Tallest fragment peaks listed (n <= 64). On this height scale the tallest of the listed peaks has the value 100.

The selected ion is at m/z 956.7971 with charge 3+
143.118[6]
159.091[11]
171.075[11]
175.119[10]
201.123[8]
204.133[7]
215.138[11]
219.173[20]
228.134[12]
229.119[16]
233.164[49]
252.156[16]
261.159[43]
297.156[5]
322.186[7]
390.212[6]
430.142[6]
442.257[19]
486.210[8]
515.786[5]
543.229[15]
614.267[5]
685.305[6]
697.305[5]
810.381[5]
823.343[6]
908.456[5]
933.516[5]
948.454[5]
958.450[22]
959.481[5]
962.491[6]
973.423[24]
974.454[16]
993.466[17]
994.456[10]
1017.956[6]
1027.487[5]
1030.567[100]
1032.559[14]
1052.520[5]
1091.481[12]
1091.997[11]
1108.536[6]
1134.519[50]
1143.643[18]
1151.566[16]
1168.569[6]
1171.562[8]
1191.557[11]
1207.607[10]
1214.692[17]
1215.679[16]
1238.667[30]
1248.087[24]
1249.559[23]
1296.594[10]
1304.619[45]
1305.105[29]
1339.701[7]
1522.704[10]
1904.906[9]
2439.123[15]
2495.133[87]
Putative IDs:
1. LFIGGLSFETTEESLRN(deam)YYEQWGK [more likely than not, 75%]
Neutral mass: 2867.369 Da
Interpreted peaks: {"y21": 2495.133, "y18++": 1134.519, "a2": 233.164, "y22++": 1304.619, "b2": 261.159, "y7": 973.423, "y21++": 1248.087, "int. IGG": 228.134, "immonium W": 159.091, "y2": 204.133, "y3": 390.212, "b17++": 948.454, "y9-NH3++": 614.267, "y6": 810.381}

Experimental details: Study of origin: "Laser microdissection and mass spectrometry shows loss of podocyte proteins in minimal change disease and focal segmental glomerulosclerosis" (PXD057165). Sample organism: Homo sapiens. Experimental condition: material: kidney glomeruli (laser-microdissected, FFPE biopsy); clinical group: membranous nephropathy. The peptides result from digestion with trypsin. Instrument: Q Exactive.